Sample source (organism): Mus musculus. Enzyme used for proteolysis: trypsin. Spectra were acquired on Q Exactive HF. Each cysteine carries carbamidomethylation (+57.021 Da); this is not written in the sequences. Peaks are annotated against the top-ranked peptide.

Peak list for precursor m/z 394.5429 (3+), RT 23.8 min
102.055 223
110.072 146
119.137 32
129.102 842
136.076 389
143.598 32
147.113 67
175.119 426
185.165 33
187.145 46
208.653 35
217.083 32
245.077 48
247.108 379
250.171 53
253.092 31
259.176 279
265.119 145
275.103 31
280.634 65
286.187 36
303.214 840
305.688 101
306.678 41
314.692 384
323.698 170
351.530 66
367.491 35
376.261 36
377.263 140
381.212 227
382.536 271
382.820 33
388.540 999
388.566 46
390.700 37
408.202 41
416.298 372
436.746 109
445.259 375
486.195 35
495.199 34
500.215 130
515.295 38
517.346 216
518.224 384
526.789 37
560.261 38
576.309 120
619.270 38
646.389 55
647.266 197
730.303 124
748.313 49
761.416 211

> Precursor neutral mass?
1180.607 Da, which is the difference m/z − 1.00728 multiplied by 3.

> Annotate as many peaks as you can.
175.119 y1, 303.214 y2, 416.298 y3, 208.653 y3(2+), 517.346 y4, 259.176 y4(2+), 646.389 y5, 323.698 y5(2+), 761.416 y6, 381.212 y6(2+), 445.259 y7(2+), 526.789 y8(2+), 351.530 y8(3+), 286.187 y2-NH3, 143.598 y2-NH3(2+), 250.171 y4-H2O(2+), 314.692 y5-H2O(2+), 436.746 y7-NH3(2+), 275.103 b2-H2O, 518.224 b4-H2O, 647.266 b5-H2O, 748.313 b6-H2O, 102.055 a1, 265.119 a2, 388.540 p-H2O(3+), 217.083 int(DE-CO), 245.077 int(DE), 136.076 imm. Y

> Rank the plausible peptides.
EYKDETIKR [99%]